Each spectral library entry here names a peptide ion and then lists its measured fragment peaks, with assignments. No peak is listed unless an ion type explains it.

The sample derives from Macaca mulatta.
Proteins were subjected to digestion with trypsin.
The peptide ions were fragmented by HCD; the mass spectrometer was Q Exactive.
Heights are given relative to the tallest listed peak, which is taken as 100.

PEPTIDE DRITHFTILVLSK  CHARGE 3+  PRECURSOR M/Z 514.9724
"110.072","32" (immonium H)
"120.081","100" (immonium F)
"129.102","40" (y1-H2O)
"130.087","22" (y1-NH3)
"147.113","32" (y1)
"234.145","26" (y2)
"312.166","23" (b5++)
"427.221","18" (b7-H2O++)
"436.225","20" (b7++)
"446.300","11" (y4)
"483.761","28" (b8-H2O++)
"492.768","26" (b8++)
"549.309","24" (b9++)
"559.382","10" (y5)
"623.321","31" (b5)
"773.515","17" (y7)
ID confidence: firm, 99%

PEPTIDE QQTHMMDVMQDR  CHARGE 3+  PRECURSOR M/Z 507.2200
"101.071","8" (a1)
"104.053","96" (immonium M)
"110.072","14" (immonium H)
"158.092","8" (y1-NH3)
"175.119","48" (y1)
"239.114","29" (b2-H2O)
"240.098","7" (b2-NH3)
"275.127","6" (y4++)
"290.146","12" (y2)
"304.634","16" (b5-H2O++)
"370.156","7" (b6-H2O++)
"400.197","8" (y3-H2O)
"401.179","14" (y3-NH3)
"418.204","75" (y3)
"427.667","38" (b7-H2O++)
"477.220","42" (b4-H2O)
"478.205","39" (b4-NH3)
"495.227","10" (b4)
"501.218","14" (prec-H2O+++)
"532.215","8" (y4-NH3)
"549.245","100" (y4)
"608.260","7" (b5-H2O)
"609.244","33" (b5-NH3)
"648.313","41" (y5)
"740.284","11" (b6-NH3)
"763.340","49" (y6)
"854.329","8" (b7-H2O)
"855.312","57" (b7-NH3)
"894.382","26" (y7)
"954.384","11" (b8-NH3)
"1025.414","11" (y8)
ID confidence: firm, 99%

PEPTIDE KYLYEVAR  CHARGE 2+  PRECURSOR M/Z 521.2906
"101.108","12" (a1)
"136.076","32" (immonium Y)
"158.092","4" (y1-NH3)
"175.119","23" (y1)
"229.130","4" (y2-NH3)
"246.156","4" (y2)
"249.159","14" (YL-CO internal)
"264.170","3" (a2)
"274.155","8" (b2-H2O)
"275.138","14" (b2-NH3)
"277.154","7" (YL internal)
"292.165","12" (b2)
"345.224","16" (y3)
"387.238","6" (b3-H2O)
"388.226","4" (b3-NH3)
"405.251","6" (b3)
"474.267","17" (y4)
"512.776","14" (prec-NH3++)
"637.330","55" (y5)
"750.414","100" (y6)
"913.477","85" (y7)
ID confidence: firm, 99%

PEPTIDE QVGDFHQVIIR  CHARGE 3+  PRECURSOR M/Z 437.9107
"101.072","11" (a1)
"110.072","50" (immonium H)
"120.081","100" (immonium F)
"175.119","33" (y1)
"200.139","16" (a2)
"211.108","11" (b2-NH3)
"285.134","13" (FH internal)
"288.202","6" (y2)
"382.171","20" (b4-H2O)
"383.238","22" (y6++)
"401.287","15" (y3)
"456.772","17" (y7++)
"500.358","21" (y4)
"542.796","33" (y9++)
"611.396","6" (y5-NH3)
"628.415","37" (y5)
ID confidence: firm, 99%

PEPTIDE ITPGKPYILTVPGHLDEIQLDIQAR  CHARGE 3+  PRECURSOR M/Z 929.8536
"110.072","10" (immonium H)
"155.081","7" (PG internal)
"186.123","19" (GK internal)
"187.144","21" (a2)
"215.138","20" (b2)
"261.123","8" (PY internal)
"283.176","100" (PGK internal)
"292.140","7" (PGH internal)
"374.209","17" (y3)
"487.296","21" (y4)
"602.327","9" (y5)
"669.398","14" (b13++)
"687.402","9" (PYILTV internal)
"715.405","7" (y6)
"802.922","45" (y14++)
"843.466","14" (y7)
"852.465","8" (y15++)
"858.473","57" (y23+++)
"870.504","4" (b8)
"923.864","4" (prec-H2O+++)
"924.174","9" (prec-NH3+++)
"956.546","7" (y8)
"959.516","7" (y17++)
"1085.580","7" (y9)
"1137.616","7" (y20-NH3++)
"1146.127","25" (y20++)
"1146.625","47" (y20++ iso1)
"1200.627","12" (y10)
"1287.196","9" (y23++)
"1287.705","22" (y23++ iso1)
"1313.684","9" (y11)
"1604.840","27" (y14)
ID confidence: firm, 99%